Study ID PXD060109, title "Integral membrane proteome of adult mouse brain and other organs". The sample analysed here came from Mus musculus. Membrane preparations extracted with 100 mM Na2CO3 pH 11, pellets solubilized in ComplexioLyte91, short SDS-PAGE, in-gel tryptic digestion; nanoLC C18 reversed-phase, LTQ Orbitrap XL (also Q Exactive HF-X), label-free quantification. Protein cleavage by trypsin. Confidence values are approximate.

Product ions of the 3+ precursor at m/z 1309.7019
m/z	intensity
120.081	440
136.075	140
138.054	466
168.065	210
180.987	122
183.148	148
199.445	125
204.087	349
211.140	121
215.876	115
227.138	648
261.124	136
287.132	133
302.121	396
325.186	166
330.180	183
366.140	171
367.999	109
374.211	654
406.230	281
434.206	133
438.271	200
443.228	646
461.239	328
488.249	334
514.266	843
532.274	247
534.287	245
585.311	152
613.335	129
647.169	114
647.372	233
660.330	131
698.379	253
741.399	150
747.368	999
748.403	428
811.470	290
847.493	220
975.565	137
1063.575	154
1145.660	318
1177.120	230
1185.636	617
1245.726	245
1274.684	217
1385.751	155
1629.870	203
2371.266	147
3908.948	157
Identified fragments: y4 (406.230); y5 +Q (534.287); y6 +L (647.372); y8 +VT (847.493); y9 +Q (975.565); y11 +GL (1145.660); y12 +E (1274.684); y16 (1629.870); y21++ (1063.575); y23++ +PF (1185.636); b2 +[+42.0106]-AL (227.138); b3 +F (374.211); b4 +S (461.239); b5 +A (532.274); b6 +Q (660.330); b7 +S (747.368); y13-NH3 (1385.751); y23-NH3++ (1177.120); b4-H2O (443.228); b5-H2O (514.266); internal PY (261.124); internal SAQ (287.132); internal INP (325.186); internal FSAQ (434.206); internal INPI (438.271); internal PYIN (488.249); internal PFTGPI (613.335); Imm-F (120.081); Imm-Y (136.075)
Putative peptide: [+42.0106]-ALFSAQSPYINPIIPFTGPIQGGLQEGLQVTLQGTTK [fairly high]
Modified residues: acetylation on the N-terminus
Elemental formula: C180H284N44O54
Theoretical neutral mass: 3926.0830 Da
Precursor error: +0.2 ppm
Matched intensity: 68%
Cleavages seen: 16 of 36
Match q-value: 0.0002
Taxon: Mus musculus
Observed mass: 3926.084 Da
Order not fixed by the main ion series: A1-L2, P8-I14, P15-F16, T17-Q21, G22-Q25, G27-L28, V30-T31, G34-K37